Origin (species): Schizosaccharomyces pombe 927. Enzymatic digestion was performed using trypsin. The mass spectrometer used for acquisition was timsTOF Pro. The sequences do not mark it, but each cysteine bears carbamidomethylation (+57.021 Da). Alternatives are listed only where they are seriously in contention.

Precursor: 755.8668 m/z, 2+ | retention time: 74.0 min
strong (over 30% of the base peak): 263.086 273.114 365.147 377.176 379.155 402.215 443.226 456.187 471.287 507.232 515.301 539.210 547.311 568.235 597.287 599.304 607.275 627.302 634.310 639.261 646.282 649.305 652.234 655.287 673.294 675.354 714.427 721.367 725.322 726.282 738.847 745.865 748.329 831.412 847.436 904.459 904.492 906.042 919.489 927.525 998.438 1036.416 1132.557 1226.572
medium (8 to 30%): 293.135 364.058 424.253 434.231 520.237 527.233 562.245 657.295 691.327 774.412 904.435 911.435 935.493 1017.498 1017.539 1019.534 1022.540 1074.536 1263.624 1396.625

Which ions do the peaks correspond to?
434.231 y4
547.311 y5 +L
847.436 y7 +NW
904.459 y8 +G
1017.539 y9 +I
1132.557 y10 +D
607.275 b5
646.282 b6-H2O

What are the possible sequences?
{"YQSDIGNWLDATK": 0.99}

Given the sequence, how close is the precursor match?
Calc. m/z 755.8623, error +6.0 ppm.

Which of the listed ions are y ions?
y4, y5, y7, y8, y9 and y10.